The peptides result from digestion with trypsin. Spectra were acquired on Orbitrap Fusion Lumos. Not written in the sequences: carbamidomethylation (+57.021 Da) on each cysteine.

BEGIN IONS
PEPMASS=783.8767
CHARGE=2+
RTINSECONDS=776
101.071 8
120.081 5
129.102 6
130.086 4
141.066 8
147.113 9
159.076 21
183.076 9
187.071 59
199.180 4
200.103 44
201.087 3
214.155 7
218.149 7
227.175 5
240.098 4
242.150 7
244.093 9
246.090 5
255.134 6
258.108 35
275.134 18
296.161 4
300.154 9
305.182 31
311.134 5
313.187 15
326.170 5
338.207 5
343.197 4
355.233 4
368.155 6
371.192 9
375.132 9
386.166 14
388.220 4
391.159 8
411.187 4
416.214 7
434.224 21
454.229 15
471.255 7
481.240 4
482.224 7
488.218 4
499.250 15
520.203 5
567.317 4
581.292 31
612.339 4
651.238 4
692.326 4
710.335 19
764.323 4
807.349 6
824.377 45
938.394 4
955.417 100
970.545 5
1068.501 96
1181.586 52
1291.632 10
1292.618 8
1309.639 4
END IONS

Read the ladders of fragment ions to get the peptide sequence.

The precursor ion (m/z 783.8767, charge 2+) has a neutral mass of 1565.739 Da.

y series read C-terminus first; origin at water plus a proton (19.018):
y1 147.113: +128.095 = K
y2 218.149: +71.036 = A
y3 305.182: +87.033 = S
y4 434.224: +129.042 = E
y5 581.292: +147.068 = F
y6 710.335: +129.043 = E
y7 824.377: +114.042 = N
y8 955.417: +131.040 = M
y9 1068.501: +113.084 = L/I
y10 1181.586: +113.085 = L/I
y11 1309.639: +128.053 = Q
From the final y ion to the full peptide (MH+): 257.11 = a gap that could be A + W, or E + Q

b series, reading in from the N-terminus, initial value a proton (1.007):
b ion 187.071: +186.064 = a gap that could be W, or A + D, or E + G
b ion 258.108: +71.037 = A
b ion 386.166: +128.058 = Q
b ion 499.250: +113.084 = L/I
b ion 612.339: +113.089 = L/I

That gives <186.064>AQLLMNEFESAK; these steps do not settle the rest. Leu and Ile weigh the same, so both are written L.

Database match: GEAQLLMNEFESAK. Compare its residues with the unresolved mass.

The gap of 186.064 is GE, calculated 186.064.
Total: 1565.740 Da calculated, 1565.739 Da from the precursor.

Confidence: near certain
Ions assigned: 955.417 [y(8)]; 1068.501 [y(9)]; 187.071 [b(2)]; 1181.586 [y(10)]; 824.377 [y(7)]; 200.103 [int AQ]; 258.108 [b(3)]; 305.182 [y(3)]; 581.292 [y(5)]; 434.224 [y(4)]; 159.076 [a(2)]; 710.335 [y(6)]; 313.187 [int AQL]; 499.250 [b(5)]; 386.166 [b(4)]; 1291.632 [y(11)-H2O]; 147.113 [y(1)]; 375.132 [int MNE]; 244.093 [int NE]; 183.076 [int EA-H2O]; 391.159 [int NEF]; 1292.618 [y(11)-NH3]; 101.071 [immonium Q]; 214.155 [int QL-CO]; 482.224 [b(5)-NH3]; 471.255 [a(5)]; 416.214 [y(4)-H2O]; 242.150 [int QL]; 218.149 [y(2)]; 807.349 [y(7)-NH3]; 129.102 [y(1)-H2O]; 368.155 [b(4)-H2O]; 246.090 [int MN]; 520.203 [int NEFE]; 227.175 [int LL]; 120.081 [immonium F]; 938.394 [y(8)-NH3]; 130.086 [y(1)-NH3]; 240.098 [b(3)-H2O]; 692.326 [y(6)-H2O]; 612.339 [b(6)]; 199.180 [int LL-CO]; 1309.639 [y(11)]; 481.240 [b(5)-H2O]; 355.233 [int QLL]; 488.218 [int LMNE]; 201.087 [int EA]